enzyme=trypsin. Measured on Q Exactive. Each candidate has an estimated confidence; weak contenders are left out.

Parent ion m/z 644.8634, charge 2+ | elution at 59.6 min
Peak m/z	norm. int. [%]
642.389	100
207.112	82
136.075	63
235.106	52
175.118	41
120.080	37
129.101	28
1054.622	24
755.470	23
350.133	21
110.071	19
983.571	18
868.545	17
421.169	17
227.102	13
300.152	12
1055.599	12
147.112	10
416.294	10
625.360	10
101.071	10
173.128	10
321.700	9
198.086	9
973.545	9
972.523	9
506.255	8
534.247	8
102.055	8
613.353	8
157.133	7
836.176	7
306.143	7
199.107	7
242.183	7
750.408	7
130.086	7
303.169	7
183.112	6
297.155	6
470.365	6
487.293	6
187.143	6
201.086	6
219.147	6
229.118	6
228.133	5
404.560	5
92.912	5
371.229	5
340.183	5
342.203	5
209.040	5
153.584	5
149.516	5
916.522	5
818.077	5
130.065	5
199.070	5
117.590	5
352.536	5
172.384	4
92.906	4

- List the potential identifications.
  * AYADLIPELKR | very strong, 99%

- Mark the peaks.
  642.389 y(5) | 207.112 a(2) | 136.075 immonium Y | 235.106 b(2) | 175.118 y(1) | 1054.622 y(9) | 755.470 y(6) | 350.133 int. YAD | 983.571 y(8) | 868.545 y(7) | 421.169 b(4) | 227.102 int. PE | 300.152 int. ADL | 416.294 y(3) | 625.360 y(5)-NH3 | 321.700 y(5)++ | 506.255 a(5) | 534.247 b(5) | 102.055 immonium E | 306.143 b(3) | 199.107 int. PE-CO | 242.183 int. LK | 229.118 int. DL | 371.229 int. ELK | 340.183 int. IPE

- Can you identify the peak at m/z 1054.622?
  For m/z 1054.622, the assignment is y(9): the last 9 residues (ADLIPELKR), charge 1+.

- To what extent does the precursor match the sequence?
  Calculated m/z 644.8666 implies an error of -5.0 ppm.